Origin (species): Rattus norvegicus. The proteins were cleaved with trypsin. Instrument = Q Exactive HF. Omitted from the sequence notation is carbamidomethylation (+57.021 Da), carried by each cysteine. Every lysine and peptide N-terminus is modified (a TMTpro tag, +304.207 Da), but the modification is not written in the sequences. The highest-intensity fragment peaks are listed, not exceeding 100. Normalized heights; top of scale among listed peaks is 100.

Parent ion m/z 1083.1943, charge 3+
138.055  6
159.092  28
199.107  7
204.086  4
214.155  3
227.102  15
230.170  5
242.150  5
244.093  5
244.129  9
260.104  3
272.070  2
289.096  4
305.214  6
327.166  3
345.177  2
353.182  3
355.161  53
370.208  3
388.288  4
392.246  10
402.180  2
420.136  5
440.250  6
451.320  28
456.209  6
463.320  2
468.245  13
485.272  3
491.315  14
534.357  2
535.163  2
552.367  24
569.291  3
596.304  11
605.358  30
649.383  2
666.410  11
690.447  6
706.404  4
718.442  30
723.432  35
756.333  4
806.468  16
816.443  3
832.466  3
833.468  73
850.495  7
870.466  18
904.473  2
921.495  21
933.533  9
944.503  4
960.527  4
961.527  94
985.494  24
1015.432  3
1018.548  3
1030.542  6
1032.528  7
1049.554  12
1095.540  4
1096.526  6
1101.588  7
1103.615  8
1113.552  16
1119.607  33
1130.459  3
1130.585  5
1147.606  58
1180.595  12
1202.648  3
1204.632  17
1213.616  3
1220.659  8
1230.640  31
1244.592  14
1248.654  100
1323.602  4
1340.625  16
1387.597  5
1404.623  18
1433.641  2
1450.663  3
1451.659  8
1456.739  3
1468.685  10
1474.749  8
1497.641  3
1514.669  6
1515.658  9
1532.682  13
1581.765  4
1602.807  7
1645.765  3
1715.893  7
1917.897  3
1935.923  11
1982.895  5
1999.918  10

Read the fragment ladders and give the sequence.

The uncharged mass of the precursor at m/z 1083.1943 (3+) is 3246.561 Da.

y fragments, read from the C-terminus, starting with one water and one proton (19.018):
y1 451.320: +432.302 = K(+304.21)
y2 552.367: +101.047 = T
y3 666.410: +114.043 = N
y4 723.432: +57.022 = G
y5 870.466: +147.034 = M(+15.99)
y6 985.494: +115.028 = D
y7 1113.552: +128.058 = Q
y8 1244.592: +131.040 = M
y9 1404.623: +160.031 = C(+57.02)
y10 1532.682: +128.059 = Q
y11 1645.765: +113.083 = L/I
y 1999.918: +354.153 = a gap of unknown composition
Final y -> MH+: 1247.65 = a gap of unknown composition

From a start of one proton (1.007), the b ions read from the N-terminal end:
b1 392.246: +391.239 = S with the terminal +304.21
b2 491.315: +99.069 = V
b3 605.358: +114.043 = N
b4 718.442: +113.084 = L/I
b5 833.468: +115.026 = D
b6 961.527: +128.059 = Q
b7 1147.606: +186.079 = W
b8 1248.654: +101.048 = T
b10 1474.749: +226.095 = a gap that may be E + P (this step gives no order)
b11 1602.807: +128.058 = Q
b12 1715.893: +113.086 = L/I

Together the steps give SVNLDQWT[gap 226.095]QLQCMQDM(ox)GNTK, with each open stretch written as its mass. L = Leu or Ile.

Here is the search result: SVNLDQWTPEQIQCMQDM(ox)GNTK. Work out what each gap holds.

PE weighs 226.095, for the gap of 226.095.
Whole peptide: calculated 3246.560 Da, measured 3246.561.

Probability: 0.99
Assigned peaks:
- 451.320: y1
- 552.367: y2
- 666.410: y3
- 723.432: y4
- 870.466: y5
- 985.494: y6
- 1113.552: y7
- 1244.592: y8
- 1404.623: y9
- 1532.682: y10
- 1645.765: y11
- 1999.918: y14
- 392.246: b1
- 491.315: b2
- 605.358: b3
- 718.442: b4
- 833.468: b5
- 961.527: b6
- 1147.606: b7
- 1248.654: b8
- 1474.749: b10
- 1602.807: b11
- 1715.893: b12
- 534.357: y2-18
- 649.383: y3-17
- 706.404: y4-17
- 806.468: y5-64
- 921.495: y6-64
- 1049.554: y7-64
- 1095.540: y7-18
- 1096.526: y7-17
- 1180.595: y8-64
- 1340.625: y9-64
- 1387.597: y9-17
- 1468.685: y10-64
- 1514.669: y10-18
- 1515.658: y10-17
- 1581.765: y11-64
- 1935.923: y14-64
- 1982.895: y14-17
- 816.443: b5-17
- 944.503: b6-17
- 1130.585: b7-17
- 1230.640: b8-18
- 1456.739: b10-18
- 463.320: a2
- 690.447: a4
- 933.533: a6
- 1119.607: a7
- 1220.659: a8
- 199.107: int TP
- 214.155: int QI-28
- 227.102: int PE
- 242.150: int QI
- 244.093: int DQ
- 260.104: int MQ
- 289.096: int QC
- 355.161: int PEQ
- 370.208: int QIQ
- 402.180: int IQC
- 420.136: int QCM
- 456.209: int TPEQ
- 468.245: int PEQI
- 535.163: int CMQD
- 596.304: int PEQIQ
- 756.333: int PEQIQC
- 159.092: immonium W
- 305.214: intact tag